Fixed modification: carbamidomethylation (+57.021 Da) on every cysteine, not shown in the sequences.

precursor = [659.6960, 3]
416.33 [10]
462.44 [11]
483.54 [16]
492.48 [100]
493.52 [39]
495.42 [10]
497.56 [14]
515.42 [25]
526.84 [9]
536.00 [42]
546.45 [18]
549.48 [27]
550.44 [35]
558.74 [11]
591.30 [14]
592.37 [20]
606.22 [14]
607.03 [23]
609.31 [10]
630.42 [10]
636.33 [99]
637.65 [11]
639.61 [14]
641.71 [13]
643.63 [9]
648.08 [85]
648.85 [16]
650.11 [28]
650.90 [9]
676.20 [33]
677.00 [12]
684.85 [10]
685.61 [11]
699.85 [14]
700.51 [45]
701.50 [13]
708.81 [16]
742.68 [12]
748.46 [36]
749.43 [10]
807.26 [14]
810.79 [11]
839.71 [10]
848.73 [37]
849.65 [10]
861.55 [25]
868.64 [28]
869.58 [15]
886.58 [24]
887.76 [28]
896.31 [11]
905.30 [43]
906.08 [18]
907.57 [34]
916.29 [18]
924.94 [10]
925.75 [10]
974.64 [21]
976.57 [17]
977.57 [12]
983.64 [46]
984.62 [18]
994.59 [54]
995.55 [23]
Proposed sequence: APIGRPSPMSPWGKPTLGK
Match confidence: 0.99
Modifications: none
Molecular formula: C90H145N25O23S
Calculated monoisotopic mass: 1976.0666 Da
Error: -0.2 ppm
Bonds covered: 13 of 18
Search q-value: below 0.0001
From protein: Large ribosomal subunit protein uL2 (rplB, A6QJ89)
Position in protein: 239-257
Taxon: Staphylococcus aureus
Observed mass: 1976.066 Da
Order not shown by the fragments: G4-R5, P8-M9, G13-K14, P15-L17
Peak identities: 492.48 is y9(2+) | 636.33 is y18(3+) | 994.59 is b10 | 983.64 is y9 | 700.51 is y7 | 905.30 is y17(2+) | 536.00 is y10(2+) | 848.73 is y16(2+) | 907.57 is b9 | 887.76 is b17(2+) | 650.11 is y12(2+) | 515.42 is y5 | 886.58 is y8 | 995.55 is b10 13C | 592.37 is b6 | 984.62 is y9 13C | 916.29 is b18(2+) | 546.45 is b11(2+) | 976.57 is b10-H2O | 639.61 is b12(2+) | 701.50 is y7 13C | 977.57 is b10-H2O 13C | 495.42 is b5

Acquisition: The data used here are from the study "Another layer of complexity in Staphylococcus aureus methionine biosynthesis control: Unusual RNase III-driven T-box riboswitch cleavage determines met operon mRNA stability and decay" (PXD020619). Sample organism: Staphylococcus aureus subsp. aureus str. Newman. Cleavage enzyme: trypsin. Fragmented by CID. The fragment scans are low resolution (about ±0.5 m/z).